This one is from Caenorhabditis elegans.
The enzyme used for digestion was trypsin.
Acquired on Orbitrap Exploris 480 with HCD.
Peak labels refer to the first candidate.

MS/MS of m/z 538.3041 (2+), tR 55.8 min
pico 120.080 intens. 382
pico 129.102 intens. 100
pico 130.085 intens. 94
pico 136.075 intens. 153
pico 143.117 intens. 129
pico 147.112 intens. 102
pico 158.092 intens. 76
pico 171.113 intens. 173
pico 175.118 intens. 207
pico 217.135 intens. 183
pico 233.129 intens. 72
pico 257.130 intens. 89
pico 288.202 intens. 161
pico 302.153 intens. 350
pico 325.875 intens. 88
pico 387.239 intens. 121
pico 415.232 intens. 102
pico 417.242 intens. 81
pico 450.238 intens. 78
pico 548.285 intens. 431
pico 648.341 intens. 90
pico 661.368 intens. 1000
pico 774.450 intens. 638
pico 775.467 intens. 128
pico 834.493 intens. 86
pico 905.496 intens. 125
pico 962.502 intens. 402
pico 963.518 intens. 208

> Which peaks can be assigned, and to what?
- 661.368: y5
- 774.450: y6
- 548.285: y4
- 962.502: y8
- 302.153: b3
- 175.118: y1
- 171.113: b2
- 288.202: y2
- 143.117: a2
- 905.496: y7
- 387.239: a4
- 415.232: b4
- 417.242: y3
- 158.092: y1-NH3

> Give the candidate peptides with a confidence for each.
LGMILMELR
Probability correct: 99%
Close rivals: none in contention

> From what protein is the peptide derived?
NADAR domain-containing protein (sna-3, Q9GYR5), residues 605 to 613.

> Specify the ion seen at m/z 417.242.
m/z 417.242 is y3: the last 3 residues (ELR), charge 1+.

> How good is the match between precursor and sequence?
Theoretical m/z = 538.3038, thus error = +0.6 ppm.